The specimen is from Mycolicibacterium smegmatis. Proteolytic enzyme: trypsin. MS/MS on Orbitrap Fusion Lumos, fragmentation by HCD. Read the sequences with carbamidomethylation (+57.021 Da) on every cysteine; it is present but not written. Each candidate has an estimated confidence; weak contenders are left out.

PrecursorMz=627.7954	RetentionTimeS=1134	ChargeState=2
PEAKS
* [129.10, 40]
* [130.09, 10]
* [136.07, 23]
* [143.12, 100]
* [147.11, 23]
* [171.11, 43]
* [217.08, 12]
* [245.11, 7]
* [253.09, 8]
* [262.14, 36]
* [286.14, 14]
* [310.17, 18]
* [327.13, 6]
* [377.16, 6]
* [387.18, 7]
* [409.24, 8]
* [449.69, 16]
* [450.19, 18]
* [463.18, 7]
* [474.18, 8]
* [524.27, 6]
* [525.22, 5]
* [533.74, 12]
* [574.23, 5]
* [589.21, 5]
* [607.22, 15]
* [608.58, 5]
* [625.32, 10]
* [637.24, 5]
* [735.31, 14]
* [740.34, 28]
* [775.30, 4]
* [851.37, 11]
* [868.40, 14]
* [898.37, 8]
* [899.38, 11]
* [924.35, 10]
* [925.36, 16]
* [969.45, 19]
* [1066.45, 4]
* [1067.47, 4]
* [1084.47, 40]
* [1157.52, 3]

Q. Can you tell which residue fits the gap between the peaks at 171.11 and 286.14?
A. The spacing comes out at 115.03. That corresponds to aspartate (D), residue mass 115.03.

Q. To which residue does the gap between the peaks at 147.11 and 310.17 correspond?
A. The peaks are 163.06 apart, matching tyrosine (Y) with residue mass 163.06.

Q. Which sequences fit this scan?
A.
1. AVDTQDTDVYK (prob. 99%)

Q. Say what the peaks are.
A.
- 143.12: a2
- 171.11: b2
- 129.10: y1-H2O
- 1084.47: y9
- 740.34: y6
- 147.11: y1
- 136.07: immonium Y
- 969.45: y8
- 310.17: y2
- 286.14: b3
- 868.40: y7
- 533.74: y9-H2O^2
- 217.08: internal DT
- 851.37: y7-NH3
- 130.09: y1-NH3
- 625.32: y5
- 409.24: y3
- 387.18: b4
- 524.27: y4

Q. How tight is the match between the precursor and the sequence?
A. The error is -1.0 ppm, given a calculated m/z of 627.7961.

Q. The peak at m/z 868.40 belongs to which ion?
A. The ion y7 gives the peak at m/z 868.40; it corresponds to the last 7 residues (QDTDVYK), charge 1+.

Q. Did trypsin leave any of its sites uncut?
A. Missed cleavages: none.